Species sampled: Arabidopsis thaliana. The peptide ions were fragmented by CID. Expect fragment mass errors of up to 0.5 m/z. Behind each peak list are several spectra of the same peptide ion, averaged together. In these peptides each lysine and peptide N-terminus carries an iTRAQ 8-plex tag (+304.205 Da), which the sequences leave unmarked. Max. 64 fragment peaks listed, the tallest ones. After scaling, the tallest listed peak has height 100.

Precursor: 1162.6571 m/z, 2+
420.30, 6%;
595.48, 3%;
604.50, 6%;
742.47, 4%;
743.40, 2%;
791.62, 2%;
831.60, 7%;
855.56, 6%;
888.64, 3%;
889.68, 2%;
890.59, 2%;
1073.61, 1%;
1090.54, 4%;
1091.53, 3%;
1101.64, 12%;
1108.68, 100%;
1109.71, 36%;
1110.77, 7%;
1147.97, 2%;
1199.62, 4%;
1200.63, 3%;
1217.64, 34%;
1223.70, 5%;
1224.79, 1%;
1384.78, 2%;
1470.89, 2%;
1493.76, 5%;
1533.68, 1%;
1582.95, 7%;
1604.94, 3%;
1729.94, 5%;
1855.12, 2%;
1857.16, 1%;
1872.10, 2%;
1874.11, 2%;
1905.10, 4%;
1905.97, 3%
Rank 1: DIAVQGNVDPGVLFGSK
Est. probability: 99%
Alternatives: nothing close
Molecular formula: C90[13C]14H170N26[15N]2O31
Calculated mass: 2323.2997 Da
Matched intensity: 80%
Protein: Uroporphyrinogen decarboxylase 2, chloroplastic (HEME2, O22886)
Protein's organism: Arabidopsis thaliana
Residues the ladder does not order: I2-A3, V4-Q5, N7-V8, P10-V12, G15-S16
Annotated peaks:
420.30,b1
595.48,y3
604.50,b3
742.47,y4
743.40,y4 M+1
831.60,b5
855.56,y5
888.64,b6
889.68,b6 M+1
1090.54,y8-H2O
1091.53,y8-H2O M+1
1101.64,b8
1108.68,y8
1109.71,y8 M+1
1199.62,b9-NH3
1200.63,b9-NH3 M+1
1223.70,y9
1224.79,y9 M+1
1493.76,y12
1582.95,b13
1604.94,y13-NH3
1729.94,b14
1874.11,b16
1905.10,y16
1905.97,y16 M+1